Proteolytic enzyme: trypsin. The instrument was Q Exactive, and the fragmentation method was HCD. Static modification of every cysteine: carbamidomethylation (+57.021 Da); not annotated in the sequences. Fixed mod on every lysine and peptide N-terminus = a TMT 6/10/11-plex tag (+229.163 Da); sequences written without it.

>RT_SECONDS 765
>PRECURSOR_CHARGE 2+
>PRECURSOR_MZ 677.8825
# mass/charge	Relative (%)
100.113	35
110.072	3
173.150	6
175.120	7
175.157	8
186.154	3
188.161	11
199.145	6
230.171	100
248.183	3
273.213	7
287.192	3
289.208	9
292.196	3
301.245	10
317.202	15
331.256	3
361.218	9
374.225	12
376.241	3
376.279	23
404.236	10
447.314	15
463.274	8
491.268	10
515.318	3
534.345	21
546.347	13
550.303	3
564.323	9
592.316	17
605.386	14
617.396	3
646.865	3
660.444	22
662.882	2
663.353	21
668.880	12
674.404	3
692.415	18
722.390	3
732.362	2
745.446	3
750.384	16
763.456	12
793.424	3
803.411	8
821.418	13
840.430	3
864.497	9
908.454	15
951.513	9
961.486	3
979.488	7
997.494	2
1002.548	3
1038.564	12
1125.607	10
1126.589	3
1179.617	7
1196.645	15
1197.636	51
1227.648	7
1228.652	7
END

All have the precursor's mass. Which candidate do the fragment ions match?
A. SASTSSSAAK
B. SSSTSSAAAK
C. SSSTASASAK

Answer C: SSSTASASAK. The counts of b and y ions that match are 10 for A, 12 for B and 17 for C.

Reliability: high
Peak annotations: y1 at 376.279, y2 at 447.314, y3 at 534.345, y4 at 605.386, y5 at 692.415, y6 at 763.456, y7 at 864.497, y9 at 1038.564, b1 at 317.202, b2 at 404.236, b3 at 491.268, b4 at 592.316, b5 at 663.353, b6 at 750.384, b7 at 821.418, b8 at 908.454, b9 at 979.488, y5-H2O at 674.404, y6-H2O at 745.446, b7-H2O at 803.411, b9-H2O at 961.486, a1 at 289.208, a2 at 376.241, a3 at 463.274, a4 at 564.323, a6 at 722.390, a7 at 793.424, precursor-H2O++ at 668.880, intact tag at 230.171